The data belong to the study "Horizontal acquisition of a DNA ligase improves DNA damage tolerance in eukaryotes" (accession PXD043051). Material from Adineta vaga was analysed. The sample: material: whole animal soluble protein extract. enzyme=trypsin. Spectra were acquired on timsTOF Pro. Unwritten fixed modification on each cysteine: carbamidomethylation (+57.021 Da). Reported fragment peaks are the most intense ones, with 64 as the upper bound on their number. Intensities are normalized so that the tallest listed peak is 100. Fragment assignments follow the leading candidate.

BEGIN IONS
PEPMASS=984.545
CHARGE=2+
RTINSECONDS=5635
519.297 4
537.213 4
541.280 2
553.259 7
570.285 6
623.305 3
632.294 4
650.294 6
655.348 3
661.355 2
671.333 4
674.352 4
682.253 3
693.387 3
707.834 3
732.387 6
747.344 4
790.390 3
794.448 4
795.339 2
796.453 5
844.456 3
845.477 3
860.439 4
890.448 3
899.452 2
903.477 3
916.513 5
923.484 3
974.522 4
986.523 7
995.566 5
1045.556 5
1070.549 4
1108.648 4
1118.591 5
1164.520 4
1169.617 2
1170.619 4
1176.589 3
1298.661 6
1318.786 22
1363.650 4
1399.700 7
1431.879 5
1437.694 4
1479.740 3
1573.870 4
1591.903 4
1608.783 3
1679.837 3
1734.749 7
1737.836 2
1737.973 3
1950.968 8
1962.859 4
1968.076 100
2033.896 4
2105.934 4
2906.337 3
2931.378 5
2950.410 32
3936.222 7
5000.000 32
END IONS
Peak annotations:
537.213 → b5
632.294 → b6-H2O
650.294 → b6
655.348 → y5
747.344 → b7
796.453 → y13²⁺
860.439 → b8
995.566 → y8
1108.648 → y9
1318.786 → y11
1431.879 → y12
1591.903 → y13
1968.076 → p
Putative IDs:
* TGAFCLPILQIVHETLR (very likely, 90%)
Modified residues: only the fixed ones | Formula: C89H146N24O24S | Calculated mass: 1967.0663 Da | Share of listed intensity explained: 39% | Bonds covered: 7 of 16 | Precursor neutral mass: 1967.075 Da